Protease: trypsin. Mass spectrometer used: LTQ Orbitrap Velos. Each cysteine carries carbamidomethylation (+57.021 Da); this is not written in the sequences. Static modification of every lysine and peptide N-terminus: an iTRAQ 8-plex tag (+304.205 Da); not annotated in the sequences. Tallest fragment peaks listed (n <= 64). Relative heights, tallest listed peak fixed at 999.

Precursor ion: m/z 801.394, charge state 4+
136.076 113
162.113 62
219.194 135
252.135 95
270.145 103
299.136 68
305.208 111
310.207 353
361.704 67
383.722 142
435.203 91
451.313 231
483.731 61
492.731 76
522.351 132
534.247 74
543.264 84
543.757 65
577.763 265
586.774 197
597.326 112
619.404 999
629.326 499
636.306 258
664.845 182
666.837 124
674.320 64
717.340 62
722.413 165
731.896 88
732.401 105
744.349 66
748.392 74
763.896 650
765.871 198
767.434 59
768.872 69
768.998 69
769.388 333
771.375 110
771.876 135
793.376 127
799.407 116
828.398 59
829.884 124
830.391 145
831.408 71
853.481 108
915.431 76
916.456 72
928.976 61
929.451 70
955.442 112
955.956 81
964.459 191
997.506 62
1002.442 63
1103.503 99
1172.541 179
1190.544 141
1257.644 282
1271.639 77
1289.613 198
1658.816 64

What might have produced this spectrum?
DSTYGSSTSVGSATAPTAPGYSSM(+15.99)PAK (confidence 0.99)

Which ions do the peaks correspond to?
136.076 imm Y, 252.135 int TAP-H2O, 270.145 int TAP, 310.207 y3^2, 383.722 y4^2, 451.313 y1, 522.351 y2, 597.326 y9-CH4SO^2, 619.404 y3, 629.326 y9^2, 664.845 y10^2, 731.896 y12-CH4SO^2, 732.401 y12-CH4SO^2 13C, 763.896 y12^2, 771.375 b4, 799.407 y13^2, 828.398 b5, 853.481 y5, 915.431 b6, 928.976 y16^2, 1103.503 b8, 1172.541 b9-H2O, 1190.544 b9, 1257.644 y9, 1289.613 b10

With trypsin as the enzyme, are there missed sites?
No site was missed.

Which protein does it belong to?
Uncharacterized protein (PHATRDRAFT_49957, B7GCF7), residues 75 to 101.